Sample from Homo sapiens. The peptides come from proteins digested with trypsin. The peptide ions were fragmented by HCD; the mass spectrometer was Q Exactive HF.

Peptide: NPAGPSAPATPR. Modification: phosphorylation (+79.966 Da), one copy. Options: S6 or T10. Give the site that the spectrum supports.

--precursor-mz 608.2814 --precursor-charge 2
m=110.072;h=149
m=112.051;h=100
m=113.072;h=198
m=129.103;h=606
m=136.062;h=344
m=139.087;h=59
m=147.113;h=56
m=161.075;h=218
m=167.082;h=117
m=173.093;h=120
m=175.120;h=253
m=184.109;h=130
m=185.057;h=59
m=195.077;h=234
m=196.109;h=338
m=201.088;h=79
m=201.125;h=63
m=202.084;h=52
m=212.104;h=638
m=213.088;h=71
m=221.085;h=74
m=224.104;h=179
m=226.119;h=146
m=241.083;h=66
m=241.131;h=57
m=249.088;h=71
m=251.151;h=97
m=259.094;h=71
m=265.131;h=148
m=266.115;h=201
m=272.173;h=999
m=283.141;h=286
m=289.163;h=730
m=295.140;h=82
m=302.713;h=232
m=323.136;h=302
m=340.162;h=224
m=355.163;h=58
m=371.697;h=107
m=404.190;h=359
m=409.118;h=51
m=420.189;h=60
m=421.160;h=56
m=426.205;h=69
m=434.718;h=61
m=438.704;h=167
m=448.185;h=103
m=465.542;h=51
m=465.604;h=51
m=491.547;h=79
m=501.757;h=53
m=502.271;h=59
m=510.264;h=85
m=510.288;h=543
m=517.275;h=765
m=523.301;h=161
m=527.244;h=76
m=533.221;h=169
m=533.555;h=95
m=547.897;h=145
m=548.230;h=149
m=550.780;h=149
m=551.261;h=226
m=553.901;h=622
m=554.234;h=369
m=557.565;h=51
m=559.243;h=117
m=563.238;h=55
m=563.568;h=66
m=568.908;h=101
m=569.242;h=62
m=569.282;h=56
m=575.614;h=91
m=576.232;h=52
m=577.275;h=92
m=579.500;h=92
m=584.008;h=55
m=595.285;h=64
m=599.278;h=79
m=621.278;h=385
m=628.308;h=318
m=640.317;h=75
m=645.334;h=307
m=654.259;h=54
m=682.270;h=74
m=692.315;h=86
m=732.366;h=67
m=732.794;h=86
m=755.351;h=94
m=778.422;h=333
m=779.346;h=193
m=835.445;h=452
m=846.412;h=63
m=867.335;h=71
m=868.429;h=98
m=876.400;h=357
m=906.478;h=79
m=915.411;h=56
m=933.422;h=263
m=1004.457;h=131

The signal assigned to b7 at 595.285, y5 at 621.278 and y6 at 692.315 is compatible with T10 and not with S6. site: T10 | peptide: NPAGPSAPAT[Phospho]PR.

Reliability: near certain, 99%
Assignments:
175.120  y1
272.173  y2
621.278  y5
692.315  y6
779.346  y7
876.400  y8
438.704  y8++
933.422  y9
1004.457  y10
551.261  y11++
212.104  b2
283.141  b3
340.162  b4
595.285  b7
523.301  y5-H3PO4
778.422  y8-H3PO4
835.445  y9-H3PO4
915.411  y9-H2O
906.478  y10-H3PO4
502.271  y11-H3PO4++
195.077  b2-NH3
265.131  b3-H2O
266.115  b3-NH3
323.136  b4-NH3
420.189  b5-NH3
577.275  b7-H2O
846.412  b10-H3PO4
184.109  a2
599.278  precursor-H2O++
226.119  internal-PAG